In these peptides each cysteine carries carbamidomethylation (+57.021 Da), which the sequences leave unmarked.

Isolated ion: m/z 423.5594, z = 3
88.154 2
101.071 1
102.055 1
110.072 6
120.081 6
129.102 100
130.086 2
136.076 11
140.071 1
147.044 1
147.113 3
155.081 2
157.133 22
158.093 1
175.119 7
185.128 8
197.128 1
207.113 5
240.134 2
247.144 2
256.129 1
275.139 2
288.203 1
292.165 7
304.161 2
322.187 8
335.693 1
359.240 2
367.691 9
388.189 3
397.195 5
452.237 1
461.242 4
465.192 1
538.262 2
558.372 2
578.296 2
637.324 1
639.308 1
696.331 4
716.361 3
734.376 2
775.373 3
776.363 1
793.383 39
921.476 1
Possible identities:
#1 LAYKPGTSEFR	0.99
Mods: none; Calculated monoisotopic mass: 1267.6561 Da; Error: +0.2 ppm; Bonds covered: 9 of 10; Source protein: Cbb3-type cytochrome c oxidase subunit (VSAL_I1566, B6ELT3); Order not fixed by the main ion series: S8-E9
Peak identities:
88.154 2 unassigned
101.071 1 unassigned
102.055 1 immonium E
110.072 6 unassigned
120.081 6 immonium F
129.102 100 unassigned
130.086 2 unassigned
136.076 11 immonium Y
140.071 1 unassigned
147.044 1 unassigned
147.113 3 unassigned
155.081 2 int PG
157.133 22 a2
158.093 1 y1-NH3
175.119 7 y1
185.128 8 b2
197.128 1 unassigned
207.113 5 unassigned
240.134 2 unassigned
247.144 2 unassigned
256.129 1 int PGT
275.139 2 unassigned
288.203 1 unassigned
292.165 7 int YK
304.161 2 unassigned
322.187 8 y2
335.693 1 unassigned
359.240 2 unassigned
367.691 9 unassigned
388.189 3 y7-H2O^2+
397.195 5 y7^2+
452.237 1 y8-H2O^2+
461.242 4 y8^2+
465.192 1 unassigned
538.262 2 y4
558.372 2 unassigned
578.296 2 y10^2+
637.324 1 unassigned
639.308 1 y5
696.331 4 y6
716.361 3 unassigned
734.376 2 unassigned
775.373 3 y7-H2O
776.363 1 y7-NH3
793.383 39 y7
921.476 1 y8

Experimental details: Organism: Aliivibrio salmonicida LFI1238. Recorded for this sample: strain: LFI1238; medium: minimal medium with 1% beta-chitin as sole carbon source; time: mid-exponential phase. Digestion: trypsin. The measurements used Q Exactive as the mass spectrometer and HCD for fragmentation.